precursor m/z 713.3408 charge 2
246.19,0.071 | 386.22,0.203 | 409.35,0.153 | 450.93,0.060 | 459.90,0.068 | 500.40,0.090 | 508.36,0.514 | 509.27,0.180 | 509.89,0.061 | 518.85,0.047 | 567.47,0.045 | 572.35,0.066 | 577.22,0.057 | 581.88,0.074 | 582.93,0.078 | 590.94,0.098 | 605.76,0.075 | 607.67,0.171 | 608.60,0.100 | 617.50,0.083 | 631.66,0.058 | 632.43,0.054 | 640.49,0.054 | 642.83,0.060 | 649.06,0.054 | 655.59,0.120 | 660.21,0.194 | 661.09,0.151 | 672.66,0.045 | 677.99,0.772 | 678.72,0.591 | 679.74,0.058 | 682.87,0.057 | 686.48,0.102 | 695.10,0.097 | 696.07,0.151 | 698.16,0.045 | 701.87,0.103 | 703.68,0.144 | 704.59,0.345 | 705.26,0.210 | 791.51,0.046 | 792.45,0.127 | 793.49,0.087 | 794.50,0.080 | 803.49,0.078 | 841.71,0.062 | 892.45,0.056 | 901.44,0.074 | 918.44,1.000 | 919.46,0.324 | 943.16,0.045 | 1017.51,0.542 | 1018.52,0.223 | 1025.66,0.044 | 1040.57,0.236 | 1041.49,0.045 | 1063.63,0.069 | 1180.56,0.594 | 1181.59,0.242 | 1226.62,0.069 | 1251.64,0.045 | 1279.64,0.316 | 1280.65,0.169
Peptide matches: {"RNDSGSWDVYVK": "99%"}
Modifications: none; Calculated mass: 1424.6684 Da; Intensity explained: 54%; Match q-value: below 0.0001; Source protein: Imidazole glycerol phosphate synthase subunit HisF (hisF, A0ABT5US63); Protein's organism: Eubacterium limosum; Measured neutral mass: 1424.667 Da; Residues whose order the peaks leave open: R1-D3, S4-W7
Annotated peaks:
246.19,0.071 (y2) | 386.22,0.203 (b3) | 409.35,0.153 (y3) | 450.93,0.060 (?) | 459.90,0.068 (?) | 500.40,0.090 (?) | 508.36,0.514 (y4) | 509.27,0.180 (y4 M+1) | 509.89,0.061 (?) | 518.85,0.047 (?) | 567.47,0.045 (?) | 572.35,0.066 (?) | 577.22,0.057 (?) | 581.88,0.074 (?) | 582.93,0.078 (?) | 590.94,0.098 (b10^2) | 605.76,0.075 (?) | 607.67,0.171 (?) | 608.60,0.100 (?) | 617.50,0.083 (?) | 631.66,0.058 (?) | 632.43,0.054 (?) | 640.49,0.054 (?) | 642.83,0.060 (?) | 649.06,0.054 (?) | 655.59,0.120 (?) | 660.21,0.194 (?) | 661.09,0.151 (?) | 672.66,0.045 (?) | 677.99,0.772 (?) | 678.72,0.591 (?) | 679.74,0.058 (?) | 682.87,0.057 (?) | 686.48,0.102 (?) | 695.10,0.097 (?) | 696.07,0.151 (?) | 698.16,0.045 (?) | 701.87,0.103 (?) | 703.68,0.144 (?) | 704.59,0.345 (prec-H2O^2) | 705.26,0.210 (?) | 791.51,0.046 (y6-H2O) | 792.45,0.127 (y6-NH3) | 793.49,0.087 (?) | 794.50,0.080 (?) | 803.49,0.078 (b7) | 841.71,0.062 (?) | 892.45,0.056 (?) | 901.44,0.074 (b8-NH3) | 918.44,1.000 (b8) | 919.46,0.324 (b8 M+1) | 943.16,0.045 (?) | 1017.51,0.542 (b9) | 1018.52,0.223 (b9 M+1) | 1025.66,0.044 (?) | 1040.57,0.236 (y9) | 1041.49,0.045 (y9 M+1) | 1063.63,0.069 (?) | 1180.56,0.594 (b10) | 1181.59,0.242 (b10 M+1) | 1226.62,0.069 (?) | 1251.64,0.045 (?) | 1279.64,0.316 (b11) | 1280.65,0.169 (b11 M+1)

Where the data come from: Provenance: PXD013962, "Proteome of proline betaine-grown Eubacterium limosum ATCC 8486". The sample material stems from Eubacterium limosum. Sample conditions: strain: ATCC 8486; material: cells; medium: defined medium with 50 mM proline betaine; treatment: growth substrate proline betaine. Enzyme: trypsin. Note that the instrument was Orbitrap Fusion. MS2 resolution: low (0.5 m/z tolerance).